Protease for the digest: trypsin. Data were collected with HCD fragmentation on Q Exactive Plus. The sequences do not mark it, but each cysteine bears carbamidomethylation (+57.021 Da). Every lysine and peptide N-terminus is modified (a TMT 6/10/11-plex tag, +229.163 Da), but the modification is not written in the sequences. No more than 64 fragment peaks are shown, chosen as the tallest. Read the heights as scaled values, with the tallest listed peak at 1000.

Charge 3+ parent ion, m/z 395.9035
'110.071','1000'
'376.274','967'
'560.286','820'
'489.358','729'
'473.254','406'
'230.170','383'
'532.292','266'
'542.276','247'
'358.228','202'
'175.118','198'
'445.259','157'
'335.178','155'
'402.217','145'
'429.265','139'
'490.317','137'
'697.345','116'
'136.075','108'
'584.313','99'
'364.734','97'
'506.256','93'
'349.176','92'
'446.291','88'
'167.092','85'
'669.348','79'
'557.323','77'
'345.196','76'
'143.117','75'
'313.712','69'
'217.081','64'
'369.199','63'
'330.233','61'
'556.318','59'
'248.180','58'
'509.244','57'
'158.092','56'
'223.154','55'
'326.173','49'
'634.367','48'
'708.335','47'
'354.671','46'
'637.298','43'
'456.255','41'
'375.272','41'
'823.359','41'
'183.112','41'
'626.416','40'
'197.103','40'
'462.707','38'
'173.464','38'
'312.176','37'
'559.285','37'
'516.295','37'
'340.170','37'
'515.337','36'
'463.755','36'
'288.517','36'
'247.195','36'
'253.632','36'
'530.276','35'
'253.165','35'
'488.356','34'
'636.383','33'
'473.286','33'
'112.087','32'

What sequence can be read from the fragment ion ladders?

Precursor m/z = 395.9035, charge = 3+, neutral mass = 1184.689 Da.

y series read C-terminus first; origin at water plus a proton (19.018):
y1 376.274: +357.256 = K(+229.16)
y2 489.358: +113.084 = L/I
y3 626.416: +137.058 = H
Last y -> MH+ (whole peptide): 559.28 = a gap (residues unknown)

b series, read from the N-terminus, starting from a proton (1.007):
b1 345.196: +344.189 = D with the terminal +229.16
b2 402.217: +57.021 = G
b3 473.254: +71.037 = A
b4 560.286: +87.032 = S
b5 697.345: +137.059 = H
Going from the last b ion to the whole peptide (MH+ minus water): 470.34 = perhaps K(+229.16) + L/I (order unknown)

The matched peptide reads DGASHIK and has a calculated mass of 1184.692 Da. Telling L from I takes more than these masses.

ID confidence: 99%
What each peak is:
| m/z | ion |
|---|---|
| 110.071 | H immonium |
| 376.274 | y1 |
| 560.286 | b4 |
| 489.358 | y2 |
| 473.254 | b3 |
| 230.170 | whole tag |
| 532.292 | a4 |
| 542.276 | b4-H2O |
| 445.259 | a3 |
| 402.217 | b2 |
| 697.345 | b5 |
| 349.176 | b5^2+ |
| 669.348 | a5 |
| 345.196 | b1 |
| 313.712 | y3^2+ |
| 626.416 | y3 |
| 340.170 | b5-H2O^2+ |